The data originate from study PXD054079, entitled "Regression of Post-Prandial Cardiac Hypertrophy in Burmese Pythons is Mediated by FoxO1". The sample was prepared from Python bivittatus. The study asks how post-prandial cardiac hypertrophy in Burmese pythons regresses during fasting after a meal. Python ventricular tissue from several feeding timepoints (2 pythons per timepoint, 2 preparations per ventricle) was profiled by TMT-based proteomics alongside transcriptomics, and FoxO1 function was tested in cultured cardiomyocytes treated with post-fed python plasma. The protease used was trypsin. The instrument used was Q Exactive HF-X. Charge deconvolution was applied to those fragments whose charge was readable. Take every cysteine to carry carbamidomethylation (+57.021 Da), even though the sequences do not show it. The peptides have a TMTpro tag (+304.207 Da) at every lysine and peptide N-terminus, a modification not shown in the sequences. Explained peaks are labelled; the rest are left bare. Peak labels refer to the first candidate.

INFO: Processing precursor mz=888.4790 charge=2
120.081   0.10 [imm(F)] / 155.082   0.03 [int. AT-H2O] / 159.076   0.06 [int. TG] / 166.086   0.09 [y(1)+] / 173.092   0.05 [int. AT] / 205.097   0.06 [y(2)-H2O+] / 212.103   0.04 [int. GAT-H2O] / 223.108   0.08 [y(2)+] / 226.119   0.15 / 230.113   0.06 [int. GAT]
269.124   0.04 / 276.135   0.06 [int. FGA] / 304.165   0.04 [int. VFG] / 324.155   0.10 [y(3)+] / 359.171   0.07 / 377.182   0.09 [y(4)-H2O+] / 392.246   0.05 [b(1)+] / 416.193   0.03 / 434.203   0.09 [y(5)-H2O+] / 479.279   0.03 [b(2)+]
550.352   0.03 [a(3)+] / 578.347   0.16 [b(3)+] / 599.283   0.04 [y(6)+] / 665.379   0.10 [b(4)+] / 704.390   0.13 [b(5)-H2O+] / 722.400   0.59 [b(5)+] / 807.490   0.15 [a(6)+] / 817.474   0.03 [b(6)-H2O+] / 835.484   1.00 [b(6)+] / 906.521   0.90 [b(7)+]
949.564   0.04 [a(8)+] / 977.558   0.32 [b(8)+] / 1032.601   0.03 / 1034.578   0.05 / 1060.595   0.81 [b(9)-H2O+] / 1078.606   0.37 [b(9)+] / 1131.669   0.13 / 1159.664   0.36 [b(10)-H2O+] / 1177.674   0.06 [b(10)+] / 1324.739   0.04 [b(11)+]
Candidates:
1. SSVSGIAATVFGATGF - near certain
Modified residues: only the fixed ones
Monoisotopic mass: 1774.9426 Da
Error: +0.5 ppm
Explained intensity: 92%
Bonds covered: 14 of 15
Protein: NADH dehydrogenase [ubiquinone] 1 alpha subcomplex subunit 9, mitochondrial (NDUFA9, A0A9F5J0N8)
Precursor neutral mass: 1774.943 Da
Cleavage: one end was not made by the enzyme
Order taken from the database: G12-A13